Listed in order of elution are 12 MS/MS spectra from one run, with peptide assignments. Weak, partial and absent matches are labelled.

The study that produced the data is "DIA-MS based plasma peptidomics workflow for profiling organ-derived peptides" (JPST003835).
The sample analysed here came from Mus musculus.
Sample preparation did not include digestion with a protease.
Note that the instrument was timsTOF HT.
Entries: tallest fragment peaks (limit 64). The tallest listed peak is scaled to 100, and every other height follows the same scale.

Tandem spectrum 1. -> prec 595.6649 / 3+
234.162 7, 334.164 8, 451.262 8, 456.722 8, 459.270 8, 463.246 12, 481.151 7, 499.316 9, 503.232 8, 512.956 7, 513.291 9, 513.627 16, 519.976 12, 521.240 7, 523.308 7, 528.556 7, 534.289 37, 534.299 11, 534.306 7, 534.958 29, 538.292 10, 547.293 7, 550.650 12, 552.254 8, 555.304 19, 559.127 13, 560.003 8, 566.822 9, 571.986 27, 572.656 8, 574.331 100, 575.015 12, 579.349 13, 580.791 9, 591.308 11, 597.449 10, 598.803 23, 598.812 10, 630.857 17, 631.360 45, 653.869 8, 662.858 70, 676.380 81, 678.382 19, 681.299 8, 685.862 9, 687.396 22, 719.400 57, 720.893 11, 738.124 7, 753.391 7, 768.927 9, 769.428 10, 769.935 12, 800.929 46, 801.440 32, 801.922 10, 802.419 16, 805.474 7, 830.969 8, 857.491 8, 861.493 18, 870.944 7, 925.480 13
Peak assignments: y3 (451.262), y13 3+ (534.289), b10 2+ (555.304), y14 3+ (571.986), p-CH4SO 3+ (574.331), y10 2+ (598.812), y11-CH4SO 2+ (630.857), y11 2+ (662.858), y5 (676.380), y12-CH4SO 2+ (687.396), y12 2+ (719.400), y13-CH4SO 2+ (768.927), y13-CH4SO 2+ M+1 (769.428), y13-CH4SO 2+ M+2 (769.935), y13 2+ (800.929), y7 (861.493)
Top hit: ALYIKSTM[Oxidation]GKPQRLY - 0.99
Bond coverage: 8 of 14
Protein match: Large ribosomal subunit protein uL1 (Rpl10a, P53026)
Precursor neutral mass: 1783.973 Da

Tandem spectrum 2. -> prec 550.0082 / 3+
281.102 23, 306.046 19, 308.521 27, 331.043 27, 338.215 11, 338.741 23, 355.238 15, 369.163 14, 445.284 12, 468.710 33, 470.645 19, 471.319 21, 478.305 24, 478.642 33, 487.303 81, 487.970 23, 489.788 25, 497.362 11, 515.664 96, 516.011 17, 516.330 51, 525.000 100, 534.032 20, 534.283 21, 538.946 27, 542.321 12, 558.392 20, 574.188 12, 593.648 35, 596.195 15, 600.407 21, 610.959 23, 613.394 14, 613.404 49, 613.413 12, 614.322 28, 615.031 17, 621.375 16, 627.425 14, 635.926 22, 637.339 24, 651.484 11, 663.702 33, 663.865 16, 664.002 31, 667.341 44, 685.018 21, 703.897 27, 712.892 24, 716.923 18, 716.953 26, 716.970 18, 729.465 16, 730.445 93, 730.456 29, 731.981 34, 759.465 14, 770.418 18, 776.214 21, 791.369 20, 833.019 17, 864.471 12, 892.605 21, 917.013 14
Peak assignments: nothing assigned
Top hit: no reliable match
Precursor neutral mass: 1647.003 Da

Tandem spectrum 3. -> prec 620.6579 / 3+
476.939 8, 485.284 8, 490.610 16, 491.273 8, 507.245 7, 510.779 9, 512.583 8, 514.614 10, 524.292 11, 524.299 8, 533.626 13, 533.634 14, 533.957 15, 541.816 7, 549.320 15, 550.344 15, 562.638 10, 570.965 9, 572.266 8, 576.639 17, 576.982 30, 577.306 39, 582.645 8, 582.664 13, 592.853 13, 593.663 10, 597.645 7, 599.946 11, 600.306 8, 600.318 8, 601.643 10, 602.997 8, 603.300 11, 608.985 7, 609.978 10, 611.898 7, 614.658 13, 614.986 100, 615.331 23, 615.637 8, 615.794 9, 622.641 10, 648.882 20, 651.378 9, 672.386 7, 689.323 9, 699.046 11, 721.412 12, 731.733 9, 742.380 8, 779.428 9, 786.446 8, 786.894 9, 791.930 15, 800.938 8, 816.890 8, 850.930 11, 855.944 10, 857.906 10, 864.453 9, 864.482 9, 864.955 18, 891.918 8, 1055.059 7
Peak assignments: b8 2+ (549.320), p-H2O 3+ (614.658), p-NH3 3+ (614.986), y12 2+ (779.428), b13-NH3 2+ (855.944), b13 2+ (864.453), b13 2+ M+1 (864.955)
Top hit: [Acetyl]-MERRVRVKSWVEEN - 0.35
Precursor neutral mass: 1858.952 Da

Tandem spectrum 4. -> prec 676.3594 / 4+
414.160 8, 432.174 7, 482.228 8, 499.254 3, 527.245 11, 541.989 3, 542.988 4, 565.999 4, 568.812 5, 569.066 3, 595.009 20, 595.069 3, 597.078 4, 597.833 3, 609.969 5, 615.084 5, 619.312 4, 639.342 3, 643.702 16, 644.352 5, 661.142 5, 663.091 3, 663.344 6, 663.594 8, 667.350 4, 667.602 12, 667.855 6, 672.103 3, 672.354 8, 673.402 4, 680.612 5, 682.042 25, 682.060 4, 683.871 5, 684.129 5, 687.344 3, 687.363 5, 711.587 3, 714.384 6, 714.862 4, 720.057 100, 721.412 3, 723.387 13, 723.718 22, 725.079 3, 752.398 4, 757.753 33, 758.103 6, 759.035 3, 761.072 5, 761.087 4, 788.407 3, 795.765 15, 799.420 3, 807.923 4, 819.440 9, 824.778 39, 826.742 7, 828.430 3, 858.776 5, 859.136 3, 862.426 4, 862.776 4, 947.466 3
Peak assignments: b6 (663.344), p-NH3 4+ (672.103), p-NH3 4+ M+1 (672.354), y6 (687.363), y7 (788.407), b15-NH3 2+ (819.440), b8-NH3 (862.426)
Top hit: GKYGTRICPAFFLSIPYTCLPVWA-[Amidated] - 0.45
Precursor neutral mass: 2701.408 Da

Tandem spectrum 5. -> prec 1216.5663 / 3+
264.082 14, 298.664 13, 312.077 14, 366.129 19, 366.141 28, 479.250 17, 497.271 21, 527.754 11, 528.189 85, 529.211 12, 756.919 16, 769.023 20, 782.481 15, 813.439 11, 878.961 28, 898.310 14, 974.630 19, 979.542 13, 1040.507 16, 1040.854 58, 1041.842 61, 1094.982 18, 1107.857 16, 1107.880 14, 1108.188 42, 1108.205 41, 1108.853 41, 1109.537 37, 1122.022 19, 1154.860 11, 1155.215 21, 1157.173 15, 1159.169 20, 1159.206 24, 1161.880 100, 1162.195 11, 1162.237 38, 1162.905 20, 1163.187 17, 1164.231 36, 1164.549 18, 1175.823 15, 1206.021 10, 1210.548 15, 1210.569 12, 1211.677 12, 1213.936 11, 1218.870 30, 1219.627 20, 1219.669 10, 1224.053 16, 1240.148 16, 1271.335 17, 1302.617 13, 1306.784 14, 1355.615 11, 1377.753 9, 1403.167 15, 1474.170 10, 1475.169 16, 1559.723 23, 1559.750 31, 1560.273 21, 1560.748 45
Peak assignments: nothing assigned
Top hit: not identified
Precursor neutral mass: 3646.677 Da

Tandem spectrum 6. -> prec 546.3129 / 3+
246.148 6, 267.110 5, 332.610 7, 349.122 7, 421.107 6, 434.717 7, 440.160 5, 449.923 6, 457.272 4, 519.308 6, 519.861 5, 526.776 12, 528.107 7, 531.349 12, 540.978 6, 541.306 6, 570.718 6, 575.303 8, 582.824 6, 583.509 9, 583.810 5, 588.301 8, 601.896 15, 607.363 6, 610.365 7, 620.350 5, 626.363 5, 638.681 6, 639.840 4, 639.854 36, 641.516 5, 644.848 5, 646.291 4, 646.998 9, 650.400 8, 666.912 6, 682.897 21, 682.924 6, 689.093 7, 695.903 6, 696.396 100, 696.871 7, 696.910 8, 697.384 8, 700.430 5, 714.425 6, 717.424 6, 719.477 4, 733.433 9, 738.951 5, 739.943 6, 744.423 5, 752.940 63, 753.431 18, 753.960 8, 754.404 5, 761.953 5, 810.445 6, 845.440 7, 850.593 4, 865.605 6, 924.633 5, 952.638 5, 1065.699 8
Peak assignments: y2 (246.148), b3 (440.160), b8 2+ (526.776), b10 2+ (639.854), b11 2+ (696.396), b12-NH3 2+ (744.423), b12 2+ (752.940)
Top hit: [Acetyl]-MEHSKQIRILLLN - 0.90
Bond coverage: 5 of 12
Protein match: Glycogen debranching enzyme (Agl, F8VPN4)
Precursor neutral mass: 1635.917 Da

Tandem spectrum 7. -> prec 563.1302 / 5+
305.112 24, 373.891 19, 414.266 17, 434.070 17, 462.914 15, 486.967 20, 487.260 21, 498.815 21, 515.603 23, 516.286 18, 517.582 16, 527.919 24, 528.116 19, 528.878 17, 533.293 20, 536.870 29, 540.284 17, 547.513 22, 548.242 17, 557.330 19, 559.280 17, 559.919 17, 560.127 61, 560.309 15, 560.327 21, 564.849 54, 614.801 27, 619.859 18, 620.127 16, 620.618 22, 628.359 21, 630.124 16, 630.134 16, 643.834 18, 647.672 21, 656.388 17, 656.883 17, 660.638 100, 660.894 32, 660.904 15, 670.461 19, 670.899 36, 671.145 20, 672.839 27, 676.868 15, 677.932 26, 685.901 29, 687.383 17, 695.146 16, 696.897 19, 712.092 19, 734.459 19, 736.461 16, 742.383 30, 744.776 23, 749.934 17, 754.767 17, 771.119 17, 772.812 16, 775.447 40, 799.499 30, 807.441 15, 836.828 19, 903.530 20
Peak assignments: y9 2+ (564.849), b11 2+ (672.839), y11 2+ (677.932), y6 (775.447), y7 (903.530)
Top hit: ATYHRLMDKVELLLPKKLRPLYN - 0.60
Precursor neutral mass: 2810.615 Da

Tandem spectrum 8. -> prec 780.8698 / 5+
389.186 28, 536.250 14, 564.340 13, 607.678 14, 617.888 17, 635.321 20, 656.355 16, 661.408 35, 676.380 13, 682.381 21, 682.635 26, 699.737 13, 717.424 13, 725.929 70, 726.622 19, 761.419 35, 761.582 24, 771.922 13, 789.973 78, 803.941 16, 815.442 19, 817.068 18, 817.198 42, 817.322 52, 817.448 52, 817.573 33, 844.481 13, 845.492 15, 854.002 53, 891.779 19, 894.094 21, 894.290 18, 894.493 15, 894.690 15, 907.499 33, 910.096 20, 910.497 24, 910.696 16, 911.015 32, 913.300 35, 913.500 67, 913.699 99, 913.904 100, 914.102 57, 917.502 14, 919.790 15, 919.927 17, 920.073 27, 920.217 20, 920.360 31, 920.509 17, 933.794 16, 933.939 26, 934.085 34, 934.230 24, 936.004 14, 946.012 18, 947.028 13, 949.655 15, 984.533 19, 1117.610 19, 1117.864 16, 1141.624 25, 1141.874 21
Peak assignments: nothing assigned
Top hit: none found
Precursor neutral mass: 3899.313 Da

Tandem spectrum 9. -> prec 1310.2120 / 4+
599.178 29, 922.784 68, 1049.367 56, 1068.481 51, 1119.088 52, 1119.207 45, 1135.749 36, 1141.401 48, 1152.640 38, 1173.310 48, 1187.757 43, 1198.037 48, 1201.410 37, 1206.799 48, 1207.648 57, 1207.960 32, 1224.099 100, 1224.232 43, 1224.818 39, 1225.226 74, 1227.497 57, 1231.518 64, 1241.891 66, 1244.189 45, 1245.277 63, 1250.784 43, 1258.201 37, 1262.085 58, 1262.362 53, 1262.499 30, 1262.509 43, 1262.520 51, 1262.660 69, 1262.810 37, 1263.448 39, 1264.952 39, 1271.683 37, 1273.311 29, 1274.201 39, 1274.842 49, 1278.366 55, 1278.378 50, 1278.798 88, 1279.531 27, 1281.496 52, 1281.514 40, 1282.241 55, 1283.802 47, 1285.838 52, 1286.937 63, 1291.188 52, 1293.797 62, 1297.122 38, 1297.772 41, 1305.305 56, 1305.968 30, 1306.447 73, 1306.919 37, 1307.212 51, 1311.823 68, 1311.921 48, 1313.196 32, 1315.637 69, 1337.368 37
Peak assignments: nothing assigned
Top hit: no confident match
Precursor neutral mass: 5236.819 Da

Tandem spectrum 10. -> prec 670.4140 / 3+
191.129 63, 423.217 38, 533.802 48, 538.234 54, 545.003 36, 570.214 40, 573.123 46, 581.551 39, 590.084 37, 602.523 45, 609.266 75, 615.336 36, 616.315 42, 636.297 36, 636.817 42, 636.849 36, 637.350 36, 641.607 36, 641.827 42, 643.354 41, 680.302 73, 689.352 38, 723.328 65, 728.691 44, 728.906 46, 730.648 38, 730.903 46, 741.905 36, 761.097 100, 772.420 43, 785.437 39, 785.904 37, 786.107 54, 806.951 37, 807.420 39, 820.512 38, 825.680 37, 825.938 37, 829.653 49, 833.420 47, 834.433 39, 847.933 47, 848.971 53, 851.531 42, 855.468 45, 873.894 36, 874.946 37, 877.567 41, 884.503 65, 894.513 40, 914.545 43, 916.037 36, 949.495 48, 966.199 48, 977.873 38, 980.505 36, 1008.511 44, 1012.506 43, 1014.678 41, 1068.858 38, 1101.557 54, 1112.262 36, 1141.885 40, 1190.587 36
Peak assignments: nothing assigned
Top hit: no peptide assigned
Precursor neutral mass: 2008.220 Da

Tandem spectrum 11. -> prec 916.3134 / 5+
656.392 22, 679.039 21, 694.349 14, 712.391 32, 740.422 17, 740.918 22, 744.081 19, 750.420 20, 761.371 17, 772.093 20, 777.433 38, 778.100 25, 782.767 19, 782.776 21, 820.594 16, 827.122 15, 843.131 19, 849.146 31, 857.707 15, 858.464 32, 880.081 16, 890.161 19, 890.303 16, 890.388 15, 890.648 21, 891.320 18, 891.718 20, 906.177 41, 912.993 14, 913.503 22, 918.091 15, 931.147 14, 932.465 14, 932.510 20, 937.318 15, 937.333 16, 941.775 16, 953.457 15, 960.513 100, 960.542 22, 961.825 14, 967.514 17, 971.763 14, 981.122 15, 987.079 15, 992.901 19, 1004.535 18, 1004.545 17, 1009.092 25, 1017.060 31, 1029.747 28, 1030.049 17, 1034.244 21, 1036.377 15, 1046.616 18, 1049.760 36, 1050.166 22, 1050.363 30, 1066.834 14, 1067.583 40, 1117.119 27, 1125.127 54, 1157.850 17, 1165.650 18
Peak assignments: nothing assigned
Top hit: no reliable match
Precursor neutral mass: 4576.531 Da

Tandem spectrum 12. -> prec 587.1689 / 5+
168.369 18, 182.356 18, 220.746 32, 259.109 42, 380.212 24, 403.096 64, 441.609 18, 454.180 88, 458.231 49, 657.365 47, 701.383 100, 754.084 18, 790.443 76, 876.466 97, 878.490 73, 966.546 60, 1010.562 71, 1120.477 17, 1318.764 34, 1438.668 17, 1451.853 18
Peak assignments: nothing assigned
Top hit: unassigned
Precursor neutral mass: 2930.808 Da